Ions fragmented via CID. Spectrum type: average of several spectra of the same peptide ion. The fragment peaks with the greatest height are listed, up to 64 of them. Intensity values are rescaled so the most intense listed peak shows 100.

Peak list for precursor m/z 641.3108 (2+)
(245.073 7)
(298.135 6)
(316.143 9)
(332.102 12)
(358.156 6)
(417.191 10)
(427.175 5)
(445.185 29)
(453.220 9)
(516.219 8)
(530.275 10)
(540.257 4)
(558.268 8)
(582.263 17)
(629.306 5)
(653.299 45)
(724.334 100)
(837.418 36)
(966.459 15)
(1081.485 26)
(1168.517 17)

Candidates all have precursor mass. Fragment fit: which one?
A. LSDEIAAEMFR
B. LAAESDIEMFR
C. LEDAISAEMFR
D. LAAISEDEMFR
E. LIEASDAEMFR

Candidate A, LSDEIAAEMFR. b and y ions matched in the spectrum: 12 for A, 3 for B, 6 for C, 3 for D and 5 for E.

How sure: 0.99
What each peak is:
245.073	DE internal
298.135	b3-H2O
316.143	b3
332.102	SDE internal
358.156	DEI internal
417.191	a4
427.175	b4-H2O
445.185	b4
453.220	y3
530.275	a5
540.257	b5-H2O
558.268	b5
582.263	y4
629.306	b6
653.299	y5
724.334	y6
837.418	y7
966.459	y8
1081.485	y9
1168.517	y10